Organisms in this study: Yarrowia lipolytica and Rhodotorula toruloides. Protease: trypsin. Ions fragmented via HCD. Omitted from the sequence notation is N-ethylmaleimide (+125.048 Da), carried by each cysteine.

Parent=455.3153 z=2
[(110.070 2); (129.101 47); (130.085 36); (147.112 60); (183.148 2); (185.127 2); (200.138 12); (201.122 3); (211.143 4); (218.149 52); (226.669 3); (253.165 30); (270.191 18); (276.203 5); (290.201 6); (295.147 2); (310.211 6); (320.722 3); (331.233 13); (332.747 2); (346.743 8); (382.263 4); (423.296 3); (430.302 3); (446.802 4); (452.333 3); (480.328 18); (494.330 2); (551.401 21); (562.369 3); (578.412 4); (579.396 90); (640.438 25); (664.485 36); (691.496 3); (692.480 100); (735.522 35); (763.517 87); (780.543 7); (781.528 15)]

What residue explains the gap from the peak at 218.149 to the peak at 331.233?
A residue mass of 113.084, that of leucine or isoleucine (L/I), matches the observed gap of 113.084.

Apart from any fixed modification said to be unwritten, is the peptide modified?
None.

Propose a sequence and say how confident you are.
- LRPLVLAK | 98%

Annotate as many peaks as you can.
mz,ion
129.101,y1-H2O
130.085,y1-NH3
147.112,y1
183.148,int PL-CO
185.127,int LA
200.138,y2-H2O
201.122,y2-NH3
211.143,int PL
218.149,y2
253.165,b2-NH3
270.191,b2
290.201,b5²⁺
310.211,int PLV
320.722,y6²⁺
331.233,y3
346.743,b6²⁺
382.263,b7²⁺
423.296,int PLVL
430.302,y4
446.802,precursor-NH3²⁺
452.333,a4
480.328,b4
494.330,int PLVLA
551.401,a5
562.369,b5-NH3
579.396,b5
640.438,y6
664.485,a6
692.480,b6
735.522,a7
763.517,b7

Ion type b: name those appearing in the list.
b2, b4, b5, b6 and b7.

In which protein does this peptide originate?
dipeptidyl-peptidase III (FGENESH: predicted gene_18.100, A0A0K3CRE9, Rhodotorula toruloides), residues 741 to 748 (not unique: other genes encoding it, 3).

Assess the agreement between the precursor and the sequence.
A theoretical m/z of 455.3158 puts the error at -1.2 ppm.

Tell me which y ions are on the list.
y1, y2, y3, y4 and y6.